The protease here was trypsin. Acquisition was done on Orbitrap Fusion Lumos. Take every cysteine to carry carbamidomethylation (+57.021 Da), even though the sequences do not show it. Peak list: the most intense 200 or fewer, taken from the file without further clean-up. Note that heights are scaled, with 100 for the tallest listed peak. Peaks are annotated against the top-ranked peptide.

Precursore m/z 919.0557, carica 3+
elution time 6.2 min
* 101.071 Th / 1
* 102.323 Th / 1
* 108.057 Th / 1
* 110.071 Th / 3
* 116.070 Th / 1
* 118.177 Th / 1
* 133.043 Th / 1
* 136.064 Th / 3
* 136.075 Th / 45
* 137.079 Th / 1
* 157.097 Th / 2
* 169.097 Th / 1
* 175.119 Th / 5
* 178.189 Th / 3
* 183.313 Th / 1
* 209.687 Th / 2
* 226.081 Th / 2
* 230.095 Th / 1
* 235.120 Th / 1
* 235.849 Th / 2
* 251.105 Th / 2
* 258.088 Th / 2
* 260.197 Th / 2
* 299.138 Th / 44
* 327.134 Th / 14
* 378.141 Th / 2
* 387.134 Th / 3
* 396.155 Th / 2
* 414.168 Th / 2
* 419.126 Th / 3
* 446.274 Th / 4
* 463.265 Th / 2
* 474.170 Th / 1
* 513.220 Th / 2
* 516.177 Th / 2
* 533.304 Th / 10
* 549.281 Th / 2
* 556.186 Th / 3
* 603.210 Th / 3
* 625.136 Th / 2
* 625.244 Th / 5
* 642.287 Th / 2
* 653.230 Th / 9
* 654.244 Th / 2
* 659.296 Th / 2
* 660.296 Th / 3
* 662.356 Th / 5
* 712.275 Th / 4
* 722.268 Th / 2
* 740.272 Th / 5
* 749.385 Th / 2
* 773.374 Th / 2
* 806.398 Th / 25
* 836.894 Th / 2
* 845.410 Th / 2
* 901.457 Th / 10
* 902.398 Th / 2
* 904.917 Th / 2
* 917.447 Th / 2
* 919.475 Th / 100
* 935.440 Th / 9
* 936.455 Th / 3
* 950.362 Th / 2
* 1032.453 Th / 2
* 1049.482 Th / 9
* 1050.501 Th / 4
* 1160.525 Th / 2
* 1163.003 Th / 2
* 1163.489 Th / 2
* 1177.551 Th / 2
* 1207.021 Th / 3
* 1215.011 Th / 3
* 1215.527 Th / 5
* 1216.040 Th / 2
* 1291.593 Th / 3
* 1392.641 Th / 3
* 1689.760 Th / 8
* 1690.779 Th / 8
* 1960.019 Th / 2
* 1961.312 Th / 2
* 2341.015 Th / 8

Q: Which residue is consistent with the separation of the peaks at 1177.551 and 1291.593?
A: Gap of 114.042 observed, consistent with residue mass 114.043 for asparagine (N).

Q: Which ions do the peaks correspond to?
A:
* 175.119 = y(1)+ +R
* 446.274 = y(4)+ +GTI
* 533.304 = y(5)+ +S
* 662.356 = y(6)+ +E
* 749.385 = y(7)+ +S
* 806.398 = y(8)+ +G
* 935.440 = y(9)+ +E
* 1049.482 = y(10)+ +N
* 1177.551 = y(11)+ +Q
* 1291.593 = y(12)+ +N
* 1392.641 = y(13)+ +T
* 1689.760 = y(16)+ +PAE
* 1215.011 = y(22)++
* 327.134 = b(2)+ +YY
* 414.168 = b(3)+ +S
* 917.447 = y(9)-H2O+
* 1032.453 = y(10)-NH3+
* 1160.525 = y(11)-NH3+
* 904.917 = y(17)-H2O++
* 1163.003 = y(21)-NH3++
* 396.155 = b(3)-H2O+
* 653.230 = b(5)-H2O+
* 299.138 = a(2)+
* 169.097 = internal-PA
* 235.120 = internal-HP
* 251.105 = internal-YS
* 387.134 = internal-PCE
* 419.126 = internal-CEE
* 516.177 = internal-PCEE
* 556.186 = internal-CEEH
* 101.071 = immonium Q
* 110.071 = immonium H
* 133.043 = immonium C(cam)
* 136.075 = immonium Y
* 137.079 = immonium Y isotope

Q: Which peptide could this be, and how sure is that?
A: YYSPCEEHPAETNQNEGSESGTIR 99%

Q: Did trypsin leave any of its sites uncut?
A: No, none.

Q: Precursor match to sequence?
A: Compared with the calculated m/z (919.0561), the error amounts to -0.4 ppm.

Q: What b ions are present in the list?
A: b2 and b3.

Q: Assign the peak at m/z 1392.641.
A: The signal at m/z 1392.641 is annotated y(13)+: the last 13 residues (TNQNEGSESGTIR), charge 1+.